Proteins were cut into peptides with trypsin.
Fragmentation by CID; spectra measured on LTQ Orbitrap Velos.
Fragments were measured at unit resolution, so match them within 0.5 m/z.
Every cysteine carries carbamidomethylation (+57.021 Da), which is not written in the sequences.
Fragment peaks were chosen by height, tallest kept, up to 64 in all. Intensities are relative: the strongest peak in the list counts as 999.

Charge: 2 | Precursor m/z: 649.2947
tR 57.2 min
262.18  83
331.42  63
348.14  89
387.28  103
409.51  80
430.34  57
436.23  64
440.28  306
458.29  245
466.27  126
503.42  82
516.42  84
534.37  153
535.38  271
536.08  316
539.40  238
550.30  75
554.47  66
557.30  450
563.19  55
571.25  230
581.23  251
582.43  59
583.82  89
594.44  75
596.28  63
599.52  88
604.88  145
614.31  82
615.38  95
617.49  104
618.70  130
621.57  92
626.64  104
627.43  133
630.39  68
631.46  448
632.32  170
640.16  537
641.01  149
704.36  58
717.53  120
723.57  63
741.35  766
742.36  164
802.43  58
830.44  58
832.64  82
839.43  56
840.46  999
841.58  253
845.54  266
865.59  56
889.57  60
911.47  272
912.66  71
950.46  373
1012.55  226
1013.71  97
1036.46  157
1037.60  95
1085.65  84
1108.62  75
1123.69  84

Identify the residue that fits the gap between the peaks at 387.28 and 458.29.
Difference 71.01, in line with alanine (A) (residue mass 71.04).

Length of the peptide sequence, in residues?
12 amino acid residues.

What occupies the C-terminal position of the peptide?
That is arginine (R).

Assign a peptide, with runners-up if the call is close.
GVETAVCDGFSR [0.99]

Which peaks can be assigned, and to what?
262.18 is y2, 466.27 is y4, 581.23 is y5, 741.35 is y6, 840.46 is y7, 911.47 is y8, 1012.55 is y9, 571.25 is y10 2+, 387.28 is b4, 458.29 is b5, 557.30 is b6, 889.57 is b9, 1036.46 is b10, 440.28 is b5-H2O, 539.40 is b6-H2O, 430.34 is a5, 640.16 is prec-H2O 2+, 742.36 is y6 13C, 841.58 is y7 13C, 912.66 is y8 13C, 1013.71 is y9 13C, 1037.60 is b10 13C

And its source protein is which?
Formate--tetrahydrofolate ligase (fhs, Q1DFW5), residues 389 to 400.

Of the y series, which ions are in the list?
y2, y4, y5, y6, y7, y8, y9 and y10.

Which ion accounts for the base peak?
m/z 840.46 is identified as y7, representing the last 7 residues (VCDGFSR), charge 1+.

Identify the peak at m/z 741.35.
m/z 741.35 is assigned as y6, that is, the last 6 residues (CDGFSR), charge 1+.